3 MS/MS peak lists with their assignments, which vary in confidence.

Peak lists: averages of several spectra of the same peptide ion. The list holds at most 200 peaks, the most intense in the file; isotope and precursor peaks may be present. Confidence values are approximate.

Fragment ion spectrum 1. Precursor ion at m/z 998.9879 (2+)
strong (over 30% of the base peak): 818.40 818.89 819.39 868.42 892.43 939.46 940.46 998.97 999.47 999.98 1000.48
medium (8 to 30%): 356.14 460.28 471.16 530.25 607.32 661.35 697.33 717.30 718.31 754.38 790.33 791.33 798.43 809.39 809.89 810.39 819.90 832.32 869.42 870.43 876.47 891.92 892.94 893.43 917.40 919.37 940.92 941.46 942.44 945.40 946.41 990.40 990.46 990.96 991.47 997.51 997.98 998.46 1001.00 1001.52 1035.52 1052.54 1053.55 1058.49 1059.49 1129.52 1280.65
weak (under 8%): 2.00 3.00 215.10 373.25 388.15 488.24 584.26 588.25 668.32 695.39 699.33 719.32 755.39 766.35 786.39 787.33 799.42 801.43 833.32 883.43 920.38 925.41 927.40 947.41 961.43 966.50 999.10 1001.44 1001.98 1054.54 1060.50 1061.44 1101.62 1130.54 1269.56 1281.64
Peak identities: {"373.25": "y(3)", "460.28": "y(4)", "607.32": "y(5)", "754.38": "y(6)", "868.42": "y(7)", "939.46": "y(8)", "1052.54": "y(9)", "1280.65": "y(11)", "818.40": "y(14)(2+)", "891.92": "y(15)(2+)", "215.10": "b(2)", "588.25": "b(5)", "717.30": "b(6)", "832.32": "b(7)", "945.40": "b(8)", "1058.49": "b(9)", "1129.52": "b(10)", "1035.52": "y(9)-17", "1101.62": "y(10)-64", "786.39": "y(14)-64(2+)", "809.39": "y(14)-18(2+)", "883.43": "y(15)-17(2+)", "940.92": "y(16)-17(2+)", "927.40": "b(8)-18", "917.40": "a(8)", "990.46": "parent-17(2+)", "998.97": "parent(2+)", "356.14": "int PEE", "471.16": "int PEED", "697.33": "int PEEDLI", "718.31": "b(6)+i", "719.32": "b(6)+2i", "755.39": "y(6)+i", "809.89": "y(14)-18(2+)+i", "810.39": "y(14)-18(2+)+2i", "818.89": "y(14)(2+)+i", "819.39": "y(14)(2+)+2i", "819.90": "y(14)(2+)+3i", "833.32": "b(7)+i", "869.42": "y(7)+i", "870.43": "y(7)+2i", "892.43": "y(15)(2+)+i", "892.94": "y(15)(2+)+2i", "893.43": "y(15)(2+)+3i", "940.46": "y(8)+i", "941.46": "y(8)+2i", "946.41": "b(8)+i", "947.41": "b(8)+2i", "990.96": "parent-17(2+)+i", "991.47": "parent-17(2+)+2i", "999.47": "parent(2+)+i", "999.98": "parent(2+)+2i", "1000.48": "parent(2+)+3i", "1053.55": "y(9)+i", "1054.54": "y(9)+2i", "1059.49": "b(9)+i", "1060.50": "b(9)+2i", "1130.54": "b(10)+i", "1281.64": "y(11)+i"}
Rank 1: VDFPEEDLIANFM(+15.99)SVVR [high, 99%]

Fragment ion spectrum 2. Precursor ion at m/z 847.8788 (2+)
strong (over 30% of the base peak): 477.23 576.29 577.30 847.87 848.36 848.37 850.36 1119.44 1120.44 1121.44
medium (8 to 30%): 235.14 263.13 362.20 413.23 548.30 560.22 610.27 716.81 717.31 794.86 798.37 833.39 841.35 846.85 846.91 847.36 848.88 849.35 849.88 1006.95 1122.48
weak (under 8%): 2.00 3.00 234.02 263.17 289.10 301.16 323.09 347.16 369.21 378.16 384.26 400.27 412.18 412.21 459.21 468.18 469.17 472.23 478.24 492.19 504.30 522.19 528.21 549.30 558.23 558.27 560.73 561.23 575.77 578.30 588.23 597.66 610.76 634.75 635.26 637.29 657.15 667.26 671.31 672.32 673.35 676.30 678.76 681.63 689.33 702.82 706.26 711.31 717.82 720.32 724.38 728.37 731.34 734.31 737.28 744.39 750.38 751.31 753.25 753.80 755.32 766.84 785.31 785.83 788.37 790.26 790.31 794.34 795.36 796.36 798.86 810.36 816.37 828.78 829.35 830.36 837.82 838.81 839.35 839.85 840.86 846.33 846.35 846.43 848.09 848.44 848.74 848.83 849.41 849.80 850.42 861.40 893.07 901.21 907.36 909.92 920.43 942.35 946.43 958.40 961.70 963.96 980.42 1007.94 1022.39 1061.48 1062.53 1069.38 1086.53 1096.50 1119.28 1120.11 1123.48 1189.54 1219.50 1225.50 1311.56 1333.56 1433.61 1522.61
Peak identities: {"635.26": "y(5)", "907.36": "y(8)", "1022.39": "y(9)", "1119.44": "y(10)", "560.22": "y(10)(2+)", "667.26": "y(12)(2+)", "716.81": "y(13)(2+)", "263.13": "b(2)", "362.20": "b(3)", "477.23": "b(4)", "576.29": "b(5)", "673.35": "b(6)", "788.37": "b(7)", "1189.54": "b(11)", "459.21": "b(4)-18", "235.14": "a(2)", "548.30": "a(5)", "839.35": "parent-17(2+)", "847.87": "parent(2+)", "413.23": "int VVDV", "478.24": "b(4)+i", "549.30": "a(5)+i", "560.73": "y(10)(2+)+i", "561.23": "y(10)(2+)+2i", "577.30": "b(5)+i", "578.30": "b(5)+2i", "717.31": "y(13)(2+)+i", "717.82": "y(13)(2+)+2i", "839.85": "parent-17(2+)+i", "848.36": "parent(2+)+i", "848.37": "parent(2+)+i", "1120.44": "y(10)+i", "1121.44": "y(10)+2i"}
Rank 1: YVVDVPDGNTEDDTR [high, 99%]

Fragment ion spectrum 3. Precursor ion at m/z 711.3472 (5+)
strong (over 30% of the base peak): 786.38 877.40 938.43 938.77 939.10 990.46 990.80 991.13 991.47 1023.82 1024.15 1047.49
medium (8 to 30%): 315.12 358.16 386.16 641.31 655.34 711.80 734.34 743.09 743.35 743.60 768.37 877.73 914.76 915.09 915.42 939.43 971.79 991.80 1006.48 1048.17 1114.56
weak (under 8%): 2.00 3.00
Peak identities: {"655.34": "y(7)", "786.38": "y(8)", "1114.56": "y(11)", "734.34": "y(14)(2+)", "914.76": "y(25)(3+)", "938.43": "y(26)(3+)", "641.31": "b(8)", "990.46": "b(29)(3+)", "768.37": "y(8)-18", "315.12": "int GDAA", "915.09": "y(25)(3+)+i", "915.42": "y(25)(3+)+2i", "938.77": "y(26)(3+)+i", "939.10": "y(26)(3+)+2i", "939.43": "y(26)(3+)+3i", "990.80": "b(29)(3+)+i", "991.13": "b(29)(3+)+2i", "991.47": "b(29)(3+)+3i"}
Rank 1: VGDAAAVGVALGQHC(+57.02)HSDNLISEHSQLMAAGATHK [low, 60%]

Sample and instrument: Species of origin: Zea mays. Note that fragmentation was by CID.